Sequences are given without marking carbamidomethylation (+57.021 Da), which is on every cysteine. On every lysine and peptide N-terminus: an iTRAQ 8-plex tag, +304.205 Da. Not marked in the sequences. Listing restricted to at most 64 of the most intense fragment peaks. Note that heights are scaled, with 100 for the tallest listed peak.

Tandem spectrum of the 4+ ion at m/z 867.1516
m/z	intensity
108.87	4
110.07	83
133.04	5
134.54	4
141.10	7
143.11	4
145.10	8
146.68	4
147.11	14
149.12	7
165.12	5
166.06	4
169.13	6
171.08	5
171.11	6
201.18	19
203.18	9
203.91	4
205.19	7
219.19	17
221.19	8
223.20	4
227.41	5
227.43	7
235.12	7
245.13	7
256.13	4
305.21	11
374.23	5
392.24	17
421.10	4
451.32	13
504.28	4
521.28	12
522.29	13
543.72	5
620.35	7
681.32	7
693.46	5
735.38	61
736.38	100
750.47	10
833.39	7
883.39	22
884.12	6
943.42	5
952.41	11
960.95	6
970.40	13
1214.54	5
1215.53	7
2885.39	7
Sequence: SCESN(deam)SPFPVHPGTPECCTHEGLEK (90%)
Modified residues: deamidation on N5
Molecular formula: C132[13C]14H225N39[15N]2O50S3
Theoretical neutral mass: 3464.5897 Da
Precursor error: -3.6 ppm
Bonds covered: 8 of 24
Neutral mass: 3464.577 Da
Fragment matches: 110.07: Imm-H; 133.04: Imm-C(cam); 256.13: internal-PGT; 392.24: b1; 451.32: y1; 681.32: b3; 693.46: y3; 750.47: y4; 883.39: b5; 952.41: b6-18; 970.40: b6; 1214.54: b8

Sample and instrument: The origin of the sample is Capra hircus. Recorded for this sample: strain: Anhui white goat; material: ovary; itraq mix: prepubertal and pubertal ovaries. Proteolytic enzyme: trypsin. The instrument was Q Exactive HF.